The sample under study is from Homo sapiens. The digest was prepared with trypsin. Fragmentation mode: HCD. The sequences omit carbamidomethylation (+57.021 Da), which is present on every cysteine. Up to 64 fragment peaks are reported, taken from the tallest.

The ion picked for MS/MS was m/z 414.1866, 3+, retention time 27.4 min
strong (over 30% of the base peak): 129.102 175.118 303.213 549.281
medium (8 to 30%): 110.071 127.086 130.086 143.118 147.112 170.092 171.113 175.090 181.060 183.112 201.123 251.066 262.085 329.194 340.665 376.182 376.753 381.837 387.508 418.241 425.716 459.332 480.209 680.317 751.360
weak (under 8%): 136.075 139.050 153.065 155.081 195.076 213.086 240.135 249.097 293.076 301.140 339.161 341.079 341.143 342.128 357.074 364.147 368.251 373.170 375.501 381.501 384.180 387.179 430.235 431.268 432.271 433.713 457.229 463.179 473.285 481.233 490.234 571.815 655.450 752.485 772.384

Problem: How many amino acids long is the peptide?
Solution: A total of 10 residues.

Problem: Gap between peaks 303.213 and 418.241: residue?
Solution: For a gap of 115.028, the match is aspartate (D), with residue mass 115.027.

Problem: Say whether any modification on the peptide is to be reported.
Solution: Yes, oxidation on M2.

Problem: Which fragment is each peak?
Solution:
| m/z | ion |
|---|---|
| 175.118 | y1 +R |
| 303.213 | y2 +K |
| 418.241 | y3 +D |
| 549.281 | y4 +M |
| 680.317 | y5 +M |
| 340.665 | y5²⁺ |
| 751.360 | y6 +A |
| 376.182 | y6²⁺ |
| 425.716 | y7²⁺ +V |
| 490.234 | y8²⁺ +E |
| 262.085 | b2 +NM[Oxidation] |
| 481.233 | y8-H2O²⁺ |

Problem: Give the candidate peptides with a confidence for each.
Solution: NM[Oxidation]EVAMMDKR 99%

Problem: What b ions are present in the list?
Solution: b2.

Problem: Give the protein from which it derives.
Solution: Apoptosis-stimulating of p53 protein 1 (PPP1R13B, Q96KQ4), residues 300 to 309.

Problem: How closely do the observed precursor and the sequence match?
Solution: m/z (calc) = 414.1876; error = -2.4 ppm.